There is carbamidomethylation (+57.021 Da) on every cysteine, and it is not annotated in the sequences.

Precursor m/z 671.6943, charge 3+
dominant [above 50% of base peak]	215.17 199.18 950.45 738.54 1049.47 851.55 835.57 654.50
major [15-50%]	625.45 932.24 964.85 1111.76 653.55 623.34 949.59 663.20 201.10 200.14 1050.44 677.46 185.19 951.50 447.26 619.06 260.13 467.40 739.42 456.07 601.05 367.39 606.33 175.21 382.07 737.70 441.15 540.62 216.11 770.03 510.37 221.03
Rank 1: DLKPGNILLVDGTACGEIK - near certain
Modifications: only the fixed ones; From protein: Serine/threonine-protein kinase tousled-like 1 (TLK1, Q9UKI8); Protein positions: 586-604; Organism: Homo sapiens; Observed mass: 2012.061 Da
Annotated peaks:
* 950.45 = y9
* 738.54 = b7
* 1049.47 = y10
* 851.55 = b8
* 835.57 = y8
* 625.45 = b6
* 964.85 = b9
* 949.59 = y18^2
* 201.10 = a2
* 1050.44 = y10 isotope
* 677.46 = y6
* 951.50 = y9 isotope
* 260.13 = y2
* 739.42 = b7 isotope
* 606.33 = y5

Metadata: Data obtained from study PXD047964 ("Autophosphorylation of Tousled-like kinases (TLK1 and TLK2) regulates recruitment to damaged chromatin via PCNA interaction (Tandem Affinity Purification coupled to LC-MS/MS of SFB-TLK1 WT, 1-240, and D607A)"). This sample is of Homo sapiens origin. Proteolytic enzyme: trypsin. Instrument of acquisition: Orbitrap Fusion Lumos. Fragments were measured at unit resolution, so match them within 0.5 m/z.